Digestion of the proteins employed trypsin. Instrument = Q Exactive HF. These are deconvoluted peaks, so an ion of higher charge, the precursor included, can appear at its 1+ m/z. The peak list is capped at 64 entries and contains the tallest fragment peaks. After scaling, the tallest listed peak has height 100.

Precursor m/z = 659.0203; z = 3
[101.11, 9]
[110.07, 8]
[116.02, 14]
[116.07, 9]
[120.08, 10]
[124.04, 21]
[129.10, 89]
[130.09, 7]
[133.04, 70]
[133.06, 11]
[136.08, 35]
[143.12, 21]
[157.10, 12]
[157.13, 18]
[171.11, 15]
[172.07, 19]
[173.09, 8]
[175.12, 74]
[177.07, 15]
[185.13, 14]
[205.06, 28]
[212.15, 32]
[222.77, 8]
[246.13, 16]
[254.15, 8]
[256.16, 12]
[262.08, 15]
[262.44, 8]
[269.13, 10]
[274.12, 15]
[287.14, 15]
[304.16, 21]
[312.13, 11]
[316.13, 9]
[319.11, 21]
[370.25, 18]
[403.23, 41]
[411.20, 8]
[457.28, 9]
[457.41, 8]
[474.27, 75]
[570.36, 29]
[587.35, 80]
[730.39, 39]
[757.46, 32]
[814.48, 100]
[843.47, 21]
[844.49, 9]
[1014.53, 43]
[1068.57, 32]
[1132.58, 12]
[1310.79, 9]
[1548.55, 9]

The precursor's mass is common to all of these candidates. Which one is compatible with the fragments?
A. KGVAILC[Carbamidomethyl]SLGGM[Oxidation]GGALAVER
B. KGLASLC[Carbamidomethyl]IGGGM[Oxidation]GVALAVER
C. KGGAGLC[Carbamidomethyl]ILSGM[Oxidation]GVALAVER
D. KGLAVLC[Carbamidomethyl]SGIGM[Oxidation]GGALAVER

Candidate B: KGLASLC[Carbamidomethyl]IGGGM[Oxidation]GVALAVER.

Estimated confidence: 0.99
Ions assigned: 101.11 a1 | 129.10 int. GV-CO | 133.04 immonium C(cam) | 143.12 int. GL-CO | 157.10 int. GV | 157.13 int. LA-CO | 171.11 int. GL | 172.07 int. GGG | 175.12 y1 | 177.07 int. GM[Oxidation]-CO | 185.13 int. LA | 205.06 int. GM[Oxidation] | 246.13 int. LC[Carbamidomethyl]-CO | 256.16 int. ALA | 262.08 int. GGM[Oxidation] | 274.12 int. LC[Carbamidomethyl] | 287.14 y2-NH3 | 304.16 y2 | 319.11 int. GGGM[Oxidation] | 370.25 b4 | 403.23 y3 | 457.28 b5 | 474.27 y4 | 570.36 b6 | 587.35 y5 | 730.39 b7 | 757.46 y7 | 814.48 y8 | 843.47 b8 | 1014.53 b11 | 1068.57 y12-CH4SO | 1132.58 y12